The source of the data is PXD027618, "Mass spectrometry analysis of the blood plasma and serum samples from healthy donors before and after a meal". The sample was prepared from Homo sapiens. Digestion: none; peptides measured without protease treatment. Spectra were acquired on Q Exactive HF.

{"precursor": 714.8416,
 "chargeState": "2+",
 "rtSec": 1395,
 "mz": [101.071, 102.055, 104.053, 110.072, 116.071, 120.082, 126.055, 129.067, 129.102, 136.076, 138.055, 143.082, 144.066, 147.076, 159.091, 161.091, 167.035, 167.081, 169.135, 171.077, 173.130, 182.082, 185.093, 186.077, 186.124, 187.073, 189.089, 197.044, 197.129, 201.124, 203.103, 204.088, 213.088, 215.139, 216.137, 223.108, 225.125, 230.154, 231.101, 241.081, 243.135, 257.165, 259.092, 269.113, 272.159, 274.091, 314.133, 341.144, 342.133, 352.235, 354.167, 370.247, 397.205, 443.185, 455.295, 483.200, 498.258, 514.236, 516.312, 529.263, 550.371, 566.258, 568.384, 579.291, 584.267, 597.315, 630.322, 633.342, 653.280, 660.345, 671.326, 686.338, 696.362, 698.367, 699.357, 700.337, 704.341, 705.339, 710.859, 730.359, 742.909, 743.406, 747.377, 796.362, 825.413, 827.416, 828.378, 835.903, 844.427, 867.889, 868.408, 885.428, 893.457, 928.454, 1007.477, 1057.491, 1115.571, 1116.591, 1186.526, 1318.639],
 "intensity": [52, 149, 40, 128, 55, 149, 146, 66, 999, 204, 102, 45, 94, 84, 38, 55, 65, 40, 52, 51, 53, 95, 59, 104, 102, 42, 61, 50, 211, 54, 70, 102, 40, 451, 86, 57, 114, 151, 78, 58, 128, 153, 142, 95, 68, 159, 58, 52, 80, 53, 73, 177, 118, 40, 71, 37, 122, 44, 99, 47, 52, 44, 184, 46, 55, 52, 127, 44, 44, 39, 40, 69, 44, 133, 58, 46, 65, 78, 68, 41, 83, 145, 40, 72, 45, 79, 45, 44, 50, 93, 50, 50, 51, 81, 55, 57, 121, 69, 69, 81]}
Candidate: EIEETETVTKSY
Est. probability: 0.99
Elemental formula: C61H97N13O26
Error: +1.3 ppm
Explained intensity: 24%
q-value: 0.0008
Species: Homo sapiens
Order not shown by the fragments: E1-I2
Assignments:
- a1, 102.06
- Y immonium, 136.08
- y1, 182.08
- a2, 215.14
- b2-H2O, 225.13
- b2, 243.14
- y2, 269.11
- b3-H2O, 354.17
- y3, 397.21
- b4-H2O, 483.20
- y4, 498.26
- y9 2+, 529.26
- y5-H2O, 579.29
- b5-H2O, 584.27
- y5, 597.32
- y6, 698.37
- y7, 827.42
- y8, 928.45
- y9, 1057.49
- y10, 1186.53